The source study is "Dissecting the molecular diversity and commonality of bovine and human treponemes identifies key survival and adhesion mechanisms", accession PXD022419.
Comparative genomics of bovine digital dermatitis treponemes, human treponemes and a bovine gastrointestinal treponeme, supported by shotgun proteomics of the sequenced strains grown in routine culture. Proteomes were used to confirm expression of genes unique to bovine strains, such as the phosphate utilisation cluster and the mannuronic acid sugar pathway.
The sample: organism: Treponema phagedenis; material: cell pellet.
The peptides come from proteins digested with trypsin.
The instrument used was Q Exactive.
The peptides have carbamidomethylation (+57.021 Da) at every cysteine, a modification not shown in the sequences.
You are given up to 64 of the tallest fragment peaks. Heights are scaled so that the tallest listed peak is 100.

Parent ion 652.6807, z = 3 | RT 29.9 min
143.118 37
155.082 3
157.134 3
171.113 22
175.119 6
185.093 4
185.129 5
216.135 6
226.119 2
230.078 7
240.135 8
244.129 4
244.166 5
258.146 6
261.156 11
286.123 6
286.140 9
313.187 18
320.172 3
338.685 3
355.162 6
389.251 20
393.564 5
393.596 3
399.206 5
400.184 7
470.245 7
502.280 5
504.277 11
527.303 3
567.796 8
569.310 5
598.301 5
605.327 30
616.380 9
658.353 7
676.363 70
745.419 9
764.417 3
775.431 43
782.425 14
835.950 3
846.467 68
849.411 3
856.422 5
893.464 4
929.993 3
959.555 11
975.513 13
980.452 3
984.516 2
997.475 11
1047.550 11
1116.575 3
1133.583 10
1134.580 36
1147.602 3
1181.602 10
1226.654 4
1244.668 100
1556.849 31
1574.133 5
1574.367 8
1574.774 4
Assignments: y3 +GGK at 261.156; y4 +K at 389.251; y5 +D at 504.277; y6 +T at 605.327; y7 +A at 676.363; y7++ at 338.685; y8 +V at 775.431; y9 +A at 846.467; y10 +L at 959.555; y13 +PGM at 1244.668; y16 +PSK at 1556.849; y17++ +N at 835.950; y18++ +D at 893.464; b2 +VA at 171.113; b3 +D at 286.140; b4 +N at 400.184; b10 at 997.475; b12 +LA at 1181.602; y3-NH3 at 244.129; y7-H2O at 658.353; y13-H2O at 1226.654; b9-NH3 at 849.411; b10-NH3 at 980.452; a2 at 143.118; a3 at 258.146; int. PG at 155.082; int. LA-CO at 157.134; int. PS at 185.093; int. LA at 185.129; int. SK at 216.135; int. DN at 230.078; int. PGM at 286.123; int. PSK at 313.187; int. PGML at 399.206; int. PGMLA at 470.245; int. PGMLAV at 569.310; int. PSKPGM at 598.301
Possible identities:
1. VADNPSKPGMLAVATDKGGK | secure
Calculated monoisotopic mass: 1955.0146 Da | Error: +2.9 ppm | Share of listed intensity explained: 76% | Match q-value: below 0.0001 | Precursor neutral mass: 1955.020 Da | Residues whose order the peaks leave open: V1-A2, P5-K7, P8-M10, G18-K20
Probable second peptide in the scan: GISAETEAELKR [z=2] - y1 at 175.119; y5 at 616.380; y6 at 745.419; y8 at 975.513; y10 at 1133.583